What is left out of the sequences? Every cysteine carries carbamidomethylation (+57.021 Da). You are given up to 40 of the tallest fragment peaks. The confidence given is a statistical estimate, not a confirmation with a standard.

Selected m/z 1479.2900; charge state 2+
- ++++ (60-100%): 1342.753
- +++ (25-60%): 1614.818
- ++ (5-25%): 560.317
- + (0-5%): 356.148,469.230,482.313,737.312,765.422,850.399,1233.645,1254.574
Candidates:
#1 PKVLVSYKGENKAFYPEEISSMVLTK (0.60)
Observed mass: 2956.565 Da
Annotation: 469.230 -> int PEEI; 765.422 -> y7; 1233.645 -> y11; 1614.818 -> y14

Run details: The biological material was derived from Homo sapiens. Digested with trypsin. Fragmentation | HCD.